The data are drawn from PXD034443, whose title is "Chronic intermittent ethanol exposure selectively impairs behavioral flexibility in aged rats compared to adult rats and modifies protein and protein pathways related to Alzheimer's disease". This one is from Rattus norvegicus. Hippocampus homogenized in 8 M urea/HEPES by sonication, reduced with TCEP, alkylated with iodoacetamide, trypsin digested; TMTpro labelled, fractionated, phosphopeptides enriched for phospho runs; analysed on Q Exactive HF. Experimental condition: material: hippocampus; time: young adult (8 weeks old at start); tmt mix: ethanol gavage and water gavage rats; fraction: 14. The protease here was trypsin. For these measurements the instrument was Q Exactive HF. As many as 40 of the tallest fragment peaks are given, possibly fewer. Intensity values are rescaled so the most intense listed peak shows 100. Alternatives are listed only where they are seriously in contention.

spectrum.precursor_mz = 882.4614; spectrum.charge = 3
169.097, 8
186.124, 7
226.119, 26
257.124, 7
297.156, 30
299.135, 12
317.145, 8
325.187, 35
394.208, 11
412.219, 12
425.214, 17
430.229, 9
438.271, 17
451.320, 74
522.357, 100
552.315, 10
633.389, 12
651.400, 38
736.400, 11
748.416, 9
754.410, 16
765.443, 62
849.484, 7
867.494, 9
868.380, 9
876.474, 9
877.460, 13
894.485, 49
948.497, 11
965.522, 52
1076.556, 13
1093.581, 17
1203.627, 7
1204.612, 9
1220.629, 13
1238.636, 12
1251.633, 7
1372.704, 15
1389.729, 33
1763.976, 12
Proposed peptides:
- LGSTAPQVLNTSSPAQQAENEAK(+304.21) 99%
Mods: a TMTpro tag on K23
Chemical formula: C105[13C]7H186N30[15N]2O41
Monoisotopic mass: 2644.3629 Da
Backbone bonds with an ion: 11 of 22
From protein: NSFL1 cofactor p47 (Nsfl1c, O35987)
Precursor neutral mass: 2644.362 Da
Residues the ladder does not order: L1-A5, P6-V8, N10-S13, P14-Q16
Marked peaks:
522.357: y2
451.320: y1
765.443: y4
965.522: y6
894.485: y5
651.400: y3
325.187: internal PQV
1389.729: y10
297.156: internal APQ
226.119: internal PQ
1093.581: y7
425.214: internal PAQQ
438.271: internal PQVL
754.410: b8
1372.704: y10-NH3
1076.556: y7-NH3
877.460: y5-NH3
412.219: b5-H2O
633.389: y3-H2O
1238.636: b13-H2O
736.400: b8-H2O
948.497: y6-NH3
552.315: internal PQVLN
430.229: b5
1204.612: y8-NH3
748.416: y4-NH3
867.494: b9
317.145: internal GSTA
169.097: internal AP
257.124: internal QQ
849.484: b9-H2O
1203.627: y8-H2O